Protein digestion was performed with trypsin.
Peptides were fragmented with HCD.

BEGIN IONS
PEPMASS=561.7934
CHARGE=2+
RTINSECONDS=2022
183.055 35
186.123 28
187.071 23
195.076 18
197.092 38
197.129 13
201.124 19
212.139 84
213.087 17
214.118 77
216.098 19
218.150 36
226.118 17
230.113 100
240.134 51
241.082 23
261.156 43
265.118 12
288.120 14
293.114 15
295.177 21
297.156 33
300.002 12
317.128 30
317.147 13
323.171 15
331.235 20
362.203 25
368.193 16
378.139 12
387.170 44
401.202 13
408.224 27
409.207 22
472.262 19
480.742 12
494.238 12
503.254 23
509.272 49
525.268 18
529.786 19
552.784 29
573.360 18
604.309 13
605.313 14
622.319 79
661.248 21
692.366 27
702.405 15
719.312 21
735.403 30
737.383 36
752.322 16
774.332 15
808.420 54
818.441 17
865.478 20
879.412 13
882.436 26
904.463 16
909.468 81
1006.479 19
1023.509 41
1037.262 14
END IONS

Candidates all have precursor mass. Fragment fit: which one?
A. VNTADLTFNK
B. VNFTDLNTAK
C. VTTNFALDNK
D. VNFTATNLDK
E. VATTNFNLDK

(A)
For the b and y ions, the match counts are 8 for A, 4 for B, 3 for C, 3 for D and 1 for E.

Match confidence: 99%
Identified fragments: 186.123 [a2], 197.092 [b2-17], 214.118 [b2], 261.156 [y2], 288.120 [int(TAD)], 297.156 [b3-18], 368.193 [b4-18], 401.202 [int(TADL)], 408.224 [y3], 503.254 [y9-18^2], 509.272 [y4], 552.784 [precursor-18^2], 737.383 [y6], 808.420 [y7], 909.468 [y8], 1006.479 [y9-17], 1023.509 [y9]